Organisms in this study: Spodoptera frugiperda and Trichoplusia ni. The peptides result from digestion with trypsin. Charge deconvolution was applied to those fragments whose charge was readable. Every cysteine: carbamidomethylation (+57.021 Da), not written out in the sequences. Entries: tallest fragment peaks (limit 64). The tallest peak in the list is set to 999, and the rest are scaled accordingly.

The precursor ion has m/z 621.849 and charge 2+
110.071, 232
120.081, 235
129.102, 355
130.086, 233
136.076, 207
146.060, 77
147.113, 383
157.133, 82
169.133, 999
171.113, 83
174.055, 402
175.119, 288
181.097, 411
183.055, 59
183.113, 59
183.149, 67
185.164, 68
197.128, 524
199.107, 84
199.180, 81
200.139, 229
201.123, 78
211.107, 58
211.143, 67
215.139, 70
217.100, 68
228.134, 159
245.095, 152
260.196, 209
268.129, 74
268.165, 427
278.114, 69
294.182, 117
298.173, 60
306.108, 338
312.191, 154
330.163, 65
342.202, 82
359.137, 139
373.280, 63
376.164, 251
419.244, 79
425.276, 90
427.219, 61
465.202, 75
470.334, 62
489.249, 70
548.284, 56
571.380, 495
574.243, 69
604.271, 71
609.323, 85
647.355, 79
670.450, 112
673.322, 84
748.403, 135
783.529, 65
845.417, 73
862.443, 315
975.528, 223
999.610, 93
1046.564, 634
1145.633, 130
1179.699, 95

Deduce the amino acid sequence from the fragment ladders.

The 2+ precursor at m/z 621.849 corresponds to a neutral mass of 1241.683 Da.

Stepping through the y ions from the C-terminus, beginning from water plus a proton (19.018):
y1 175.119: +156.101 = R
y3 419.244: +244.125 = a gap (could be F + P, or L/I + M, in either order)
y4 548.284: +129.040 = E
y5 647.355: +99.071 = V
y6 748.403: +101.048 = T
y7 862.443: +114.040 = N
y8 975.528: +113.085 = L/I
y9 1046.564: +71.036 = A
y10 1145.633: +99.069 = V
The whole peptide (MH+) lies 97.06 above the last y ion, matching P

b ions in order from the N-terminus, measured from a proton (1.007):
b2 197.128: +196.121 = a gap (could be P + V, in either order)
b3 268.165: +71.037 = A

Together the steps give PVALNTVE<gap 244.125>R, with each open stretch written as its mass. L is written for L/I.

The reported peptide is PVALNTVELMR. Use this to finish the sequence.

244.125 = LM (calculated 244.125)
Its calculated mass is 1241.680 Da, and the precursor gives 1241.683.

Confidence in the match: 99%
Annotated peaks:
mz,ion
169.13,a2
175.12,y1
197.13,b2
268.17,b3
330.16,internal TVE
342.20,internal VEL
419.24,y3
548.28,y4
647.36,y5
748.40,y6
845.42,y7-NH3
862.44,y7
975.53,y8
1046.56,y9
1145.63,y10